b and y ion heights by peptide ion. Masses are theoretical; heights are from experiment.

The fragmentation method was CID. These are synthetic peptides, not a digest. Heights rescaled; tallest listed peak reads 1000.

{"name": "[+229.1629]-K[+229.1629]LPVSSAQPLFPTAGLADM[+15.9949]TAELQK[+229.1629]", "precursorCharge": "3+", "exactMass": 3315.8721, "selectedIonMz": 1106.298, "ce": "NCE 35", "MZ": [373.734, 376.276, 409.253, 448.820, 492.336, 504.334, 533.294, 535.852, 571.371, 587.428, 617.418, 626.326, 635.400, 682.868, 683.927, 700.512, 711.379, 740.469, 746.461, 797.565, 814.003, 817.498, 845.948, 862.529, 896.633, 913.053, 918.546, 919.482, 948.572, 976.024, 977.082, 983.665, 1024.550, 1033.624, 1065.581, 1069.143, 1070.697, 1088.580, 1124.098, 1126.656, 1141.734, 1180.608, 1200.174, 1250.698, 1251.645, 1260.665, 1269.793, 1286.216, 1309.191, 1350.738, 1364.729, 1365.733, 1366.846, 1407.280, 1421.751, 1471.309, 1479.930, 1492.788, 1626.998, 1690.888, 1837.957, 1896.136, 1951.041], "y": [10, 170, 10, 60, 70, 90, 30, 40, 110, 110, 160, 60, 940, 40, 110, 70, 10, 170, 190, 10, 1000, 100, 600, 60, 60, 60, 80, 290, 170, 110, 170, 20, 620, 380, 210, 320, 390, 200, 80, 170, 100, 210, 10, 60, 380, 40, 530, 180, 70, 220, 50, 30, 20, 180, 390, 330, 250, 70, 450, 990, 70, 40, 20], "label": ["y4++", "y1", "y5++", "b4++", "b5++", "y2", "y7++", "b6++", "b7++", "b1", "y3", "y9++", "b8++", "y10++", "b9++", "b2", "y11++", "b10++", "y4", "b3", "b11++", "y5", "y14++", "b12++", "b4", "b13++", "y6", "y15++", "b14++", "y16++", "b15++", "b5", "y17++", "b16++", "y7", "b17++", "b6", "y18++", "y19++", "b18++", "b7", "y8", "b19++", "b20++", "y9", "y22++", "b8", "b21++", "y23++", "b22++", "y10", "y24++", "b9", "b23++", "y11", "b24++", "b10", "y12", "b11", "y14", "y15", "b14", "y16"]}

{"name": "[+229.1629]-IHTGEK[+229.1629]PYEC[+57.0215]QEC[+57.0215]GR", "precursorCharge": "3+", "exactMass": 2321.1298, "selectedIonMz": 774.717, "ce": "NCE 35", "MZ": [343.254, 392.171, 480.313, 521.214, 562.845, 581.361, 599.734, 611.371, 638.382, 649.272, 692.903, 757.424, 767.425, 778.363, 809.303, 837.440, 842.885, 871.395, 901.469, 921.919, 938.345, 965.990, 990.449, 1046.006, 1074.516, 1101.409, 1124.683, 1198.462, 1555.719, 1741.784], "y": [167, 144, 122, 22, 367, 67, 22, 22, 56, 44, 111, 344, 89, 44, 189, 33, 44, 244, 100, 467, 67, 378, 1000, 22, 289, 33, 22, 322, 22, 11], "label": ["b1", "y3", "b2", "y4", "b6++", "b3", "y9++", "b7++", "b4", "y5", "b8++", "b9++", "b5", "y10++", "y6", "b10++", "y11++", "y12++", "b11++", "y13++", "y7", "b12++", "y14++", "b13++", "b14++", "y8", "b6", "y9", "y10", "y12"]}

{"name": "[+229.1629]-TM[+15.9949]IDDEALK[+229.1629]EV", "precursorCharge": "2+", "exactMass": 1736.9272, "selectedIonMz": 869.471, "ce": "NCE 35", "MZ": [331.218, 478.253, 591.337, 604.387, 704.366, 706.364, 717.471, 746.410, 788.508, 810.931, 821.391, 917.551, 950.434, 1021.471, 1032.578, 1134.555, 1147.604, 1260.688, 1407.724, 1491.813], "y": [70, 50, 30, 170, 30, 340, 130, 550, 370, 1000, 420, 680, 120, 70, 670, 90, 150, 70, 60, 20], "label": ["b1", "b2", "b3", "y3", "y10++", "b4", "y4", "b9++", "y5", "b10++", "b5", "y6", "b6", "b7", "y7", "b8", "y8", "y9", "y10", "b9"]}

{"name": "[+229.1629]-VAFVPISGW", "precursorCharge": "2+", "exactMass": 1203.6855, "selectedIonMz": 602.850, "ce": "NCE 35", "MZ": [205.097, 262.119, 329.239, 349.151, 400.276, 462.235, 547.344, 559.287, 646.413, 658.356, 743.465, 856.549, 876.461, 943.581, 1000.603], "y": [130, 110, 20, 180, 20, 10, 100, 970, 1000, 70, 10, 340, 10, 190, 310], "label": ["y1", "y2", "b1", "y3", "b2", "y4", "b3", "y5", "b4", "y6", "b5", "b6", "y8", "b7", "b8"]}

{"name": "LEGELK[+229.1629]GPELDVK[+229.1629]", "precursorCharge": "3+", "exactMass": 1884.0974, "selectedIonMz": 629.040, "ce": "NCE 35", "MZ": [243.134, 300.155, 352.231, 376.276, 416.753, 429.198, 450.274, 465.279, 475.344, 478.784, 493.790, 527.311, 542.282, 590.371, 591.832, 648.374, 672.419, 703.455, 705.888, 728.961, 755.422, 793.482, 821.993, 832.498, 886.514, 899.540, 929.551, 956.561, 986.572, 1053.614], "y": [108, 86, 21, 688, 32, 97, 108, 226, 602, 54, 258, 151, 204, 882, 559, 237, 1000, 516, 247, 742, 215, 75, 677, 86, 43, 312, 204, 215, 376, 11], "label": ["b2", "b3", "y4++", "y1", "y5++", "b4", "b6++", "y6++", "y2", "b7++", "y7++", "b8++", "b5", "y3", "b9++", "b10++", "y8++", "y4", "b11++", "y9++", "b12++", "y10++", "y11++", "y5", "y12++", "b6", "y6", "b7", "y7", "b8"]}

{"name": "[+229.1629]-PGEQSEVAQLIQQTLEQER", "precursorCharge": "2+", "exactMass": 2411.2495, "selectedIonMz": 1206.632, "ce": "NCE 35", "MZ": [384.244, 432.220, 513.287, 561.263, 572.801, 629.344, 641.346, 674.347, 693.373, 728.378, 728.891, 775.394, 778.426, 857.420, 886.463, 903.453, 950.492, 956.489, 1015.013, 1027.526, 1031.512, 1043.524, 1144.596, 1155.584, 1257.680, 1268.668, 1381.752, 1385.738, 1456.775, 1509.811, 1555.844, 1637.870, 1684.886, 1738.917, 1771.918, 1852.001, 1899.977, 1981.044], "y": [64, 154, 461, 154, 115, 26, 295, 244, 38, 141, 77, 115, 26, 769, 141, 500, 167, 756, 179, 539, 782, 103, 1000, 577, 539, 385, 731, 372, 833, 385, 539, 115, 282, 179, 372, 51, 269, 167], "label": ["b2", "y3", "b3", "y4", "y9++", "y10++", "b4", "y5", "y11++", "b5", "y12++", "y6", "y13++", "b6", "y15++", "y7", "y16++", "b7", "y17++", "b8", "y8", "y18++", "y9", "b9", "y10", "b10", "b11", "y11", "y12", "b12", "y13", "b13", "y14", "b14", "y15", "b15", "y16", "b16"]}

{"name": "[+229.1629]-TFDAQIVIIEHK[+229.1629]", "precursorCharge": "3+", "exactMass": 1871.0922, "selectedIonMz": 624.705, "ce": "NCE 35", "MZ": [257.171, 321.692, 331.218, 376.276, 378.234, 434.776, 478.286, 484.311, 513.335, 540.853, 593.313, 604.882, 640.400, 642.377, 664.350, 748.919, 755.461, 771.448, 792.409, 868.545, 905.493, 967.614, 1004.561, 1117.646, 1230.729, 1359.772], "y": [205, 68, 23, 591, 205, 227, 23, 125, 1000, 34, 216, 11, 102, 625, 68, 284, 579, 34, 716, 296, 432, 91, 409, 193, 57, 91], "label": ["y2++", "y3++", "b1", "y1", "y4++", "y5++", "b2", "y6++", "y2", "y7++", "b3", "y8++", "y9++", "y3", "b4", "b11++", "y4", "y11++", "b5", "y5", "b6", "y6", "b7", "b8", "b9", "b10"]}

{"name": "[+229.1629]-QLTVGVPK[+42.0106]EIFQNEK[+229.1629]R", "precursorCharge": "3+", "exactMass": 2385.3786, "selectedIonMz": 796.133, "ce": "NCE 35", "MZ": [266.692, 331.213, 358.229, 388.235, 452.264, 471.313, 525.798, 532.377, 547.842, 572.361, 582.340, 646.862, 661.419, 671.429, 728.450, 731.914, 742.440, 775.462, 780.441, 806.469, 827.519, 829.975, 858.486, 863.490, 903.521, 908.020, 924.572, 928.012, 958.544, 1015.086, 1050.589, 1094.677, 1106.641, 1163.673, 1223.720, 1292.716, 1336.804, 1483.872, 1559.874, 1611.931, 1658.943, 1715.964, 1855.016], "y": [80, 30, 220, 10, 90, 200, 60, 90, 30, 230, 360, 30, 30, 180, 480, 60, 80, 210, 1000, 20, 710, 80, 640, 10, 70, 380, 10, 30, 540, 700, 190, 30, 350, 80, 80, 50, 20, 20, 270, 10, 20, 20, 40], "label": ["y2++", "y3++", "b1", "y4++", "y5++", "b2", "y6++", "y2", "b8++", "b3", "y7++", "y8++", "y3", "b4", "b5", "y9++", "b11++", "y4", "y10++", "b12++", "b6", "y11++", "y12++", "b13++", "y5", "y13++", "b7", "b14++", "y14++", "y15++", "y6", "b8", "b15++", "y7", "b9", "y8", "b10", "b11", "y10", "b12", "y11", "y12", "b14"]}

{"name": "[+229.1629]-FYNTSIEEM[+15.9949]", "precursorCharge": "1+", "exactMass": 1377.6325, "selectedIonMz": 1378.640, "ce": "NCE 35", "MZ": [540.302, 654.345, 755.393, 842.425, 955.509, 1002.408, 1084.551, 1213.594], "y": [70, 120, 160, 270, 450, 20, 640, 1000], "label": ["b2", "b3", "b4", "b5", "b6", "y8", "b7", "b8"]}

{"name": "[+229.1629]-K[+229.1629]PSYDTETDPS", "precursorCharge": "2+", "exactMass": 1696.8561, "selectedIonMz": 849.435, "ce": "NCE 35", "MZ": [525.305, 587.428, 640.350, 690.874, 748.388, 796.914, 1049.603, 1111.443, 1495.768], "y": [80, 40, 50, 40, 1000, 20, 20, 10, 20], "label": ["b5++", "b1", "b7++", "b8++", "b9++", "b10++", "b5", "y10", "b9"]}